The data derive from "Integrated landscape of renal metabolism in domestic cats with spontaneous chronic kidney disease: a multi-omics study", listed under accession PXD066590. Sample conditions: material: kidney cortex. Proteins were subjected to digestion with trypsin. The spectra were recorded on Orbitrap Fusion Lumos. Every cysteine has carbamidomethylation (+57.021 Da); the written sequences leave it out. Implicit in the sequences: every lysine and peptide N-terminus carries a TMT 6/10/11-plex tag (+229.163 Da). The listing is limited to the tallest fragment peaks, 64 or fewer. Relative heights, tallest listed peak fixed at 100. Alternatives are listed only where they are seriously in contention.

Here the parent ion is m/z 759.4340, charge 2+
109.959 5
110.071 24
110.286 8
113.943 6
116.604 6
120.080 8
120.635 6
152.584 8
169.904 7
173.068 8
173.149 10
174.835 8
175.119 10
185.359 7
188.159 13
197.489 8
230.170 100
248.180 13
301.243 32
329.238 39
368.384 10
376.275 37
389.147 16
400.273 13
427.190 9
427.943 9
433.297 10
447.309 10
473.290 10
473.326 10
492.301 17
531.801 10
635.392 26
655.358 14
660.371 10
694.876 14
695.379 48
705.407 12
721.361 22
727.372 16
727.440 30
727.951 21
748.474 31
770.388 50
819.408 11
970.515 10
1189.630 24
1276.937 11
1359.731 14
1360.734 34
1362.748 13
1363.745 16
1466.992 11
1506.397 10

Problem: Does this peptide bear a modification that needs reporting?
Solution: The answer is no.

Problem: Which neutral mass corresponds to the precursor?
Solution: In daltons, 1516.853, from (m/z − 1.00728) × 2.

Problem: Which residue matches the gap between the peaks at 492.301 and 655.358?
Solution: The distance between the peaks is 163.057, which fits the residue mass of tyrosine (Y), 163.063.

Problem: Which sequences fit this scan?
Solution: VYYDISTAK
Confidence: confident
Competing matches: -

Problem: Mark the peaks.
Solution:
mz,ion
230.17,intact tag
770.39,b4
329.24,b1
376.28,y1
301.24,a1
748.47,y5
635.39,y4
1189.63,y8
492.30,b2
655.36,b3
970.52,b6
447.31,y2